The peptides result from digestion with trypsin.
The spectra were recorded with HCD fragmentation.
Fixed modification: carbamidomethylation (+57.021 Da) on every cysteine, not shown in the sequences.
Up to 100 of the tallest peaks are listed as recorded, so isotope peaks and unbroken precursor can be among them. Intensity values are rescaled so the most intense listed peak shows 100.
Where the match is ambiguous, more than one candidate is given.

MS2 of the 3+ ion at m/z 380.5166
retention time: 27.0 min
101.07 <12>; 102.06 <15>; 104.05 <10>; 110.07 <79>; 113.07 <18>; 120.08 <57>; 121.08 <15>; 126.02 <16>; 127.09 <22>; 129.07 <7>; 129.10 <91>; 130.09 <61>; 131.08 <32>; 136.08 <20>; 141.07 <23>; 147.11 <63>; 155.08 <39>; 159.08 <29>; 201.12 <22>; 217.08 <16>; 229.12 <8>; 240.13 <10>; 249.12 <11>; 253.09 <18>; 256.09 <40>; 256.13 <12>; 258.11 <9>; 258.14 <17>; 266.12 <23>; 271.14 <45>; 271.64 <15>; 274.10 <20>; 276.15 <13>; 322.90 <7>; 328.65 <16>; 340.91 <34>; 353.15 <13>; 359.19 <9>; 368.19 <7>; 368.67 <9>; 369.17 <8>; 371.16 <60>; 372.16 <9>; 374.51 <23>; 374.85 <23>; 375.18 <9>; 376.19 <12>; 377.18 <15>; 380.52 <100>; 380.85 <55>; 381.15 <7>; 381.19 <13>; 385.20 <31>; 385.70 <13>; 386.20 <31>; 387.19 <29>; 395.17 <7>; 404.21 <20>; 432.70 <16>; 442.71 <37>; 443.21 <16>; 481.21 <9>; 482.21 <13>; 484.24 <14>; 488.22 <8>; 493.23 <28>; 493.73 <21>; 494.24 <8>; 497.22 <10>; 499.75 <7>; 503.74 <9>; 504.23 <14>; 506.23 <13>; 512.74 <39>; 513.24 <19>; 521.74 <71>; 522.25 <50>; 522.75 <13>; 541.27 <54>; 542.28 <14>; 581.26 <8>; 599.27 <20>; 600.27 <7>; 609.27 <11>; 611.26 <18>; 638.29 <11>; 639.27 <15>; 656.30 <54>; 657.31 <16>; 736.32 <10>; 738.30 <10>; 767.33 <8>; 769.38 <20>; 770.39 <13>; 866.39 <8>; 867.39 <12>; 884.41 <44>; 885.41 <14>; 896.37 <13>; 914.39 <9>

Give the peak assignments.
y1 147.11
y2 276.15
y3 404.21
y4 541.27
y4^2 271.14
y5 656.30
y5^2 328.65
y6 769.38
y6^2 385.20
y7 884.41
y7^2 442.71
y8^2 493.23
y9^2 521.74
b2 155.08
b3 256.13
b4 371.16
b5 484.24
b6 599.27
b7 736.32
b7^2 368.67
b8^2 432.70
b9^2 497.22
y1-H2O 129.10
y1-NH3 130.09
y2-H2O 258.14
y3-H2O 386.20
y3-NH3 387.19
y5-H2O 638.29
y5-NH3 639.27
y6-H2O^2 376.19
y7-H2O 866.39
y7-NH3 867.39
y9-H2O^2 512.74
b4-H2O 353.15
b6-H2O 581.26
b9-H2O^2 488.22
a2 127.09
parent-H2O^3 374.51
parent^3 380.52
internal-GT-CO 131.08
internal-GT-H2O 141.07
internal-GT 159.08
internal-DL-CO 201.12
internal-TD 217.08
internal-DL 229.12
internal-DH 253.09
internal-GTD-H2O 256.09
internal-QE 258.11
internal-HQ 266.12
internal-GTD 274.10
internal-HQE 395.17
internal-LDHQ 494.24
imm. Q 101.07
imm. E 102.06
imm. H 110.07
y4^2 isotope 271.64
b4 isotope 372.16
parent-H2O^3 isotope 374.85
parent-H2O^3 2nd isotope 375.18
parent^3 isotope 380.85
y6^2 isotope 385.70
y7^2 isotope 443.21
y8^2 isotope 493.73
y9-H2O^2 isotope 513.24
y9^2 isotope 522.25
y9^2 2nd isotope 522.75
y4 isotope 542.28
b6 isotope 600.27
y5 isotope 657.31
y6 isotope 770.39
y7 isotope 885.41

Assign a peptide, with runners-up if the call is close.
PGTDLDHQEK, 99%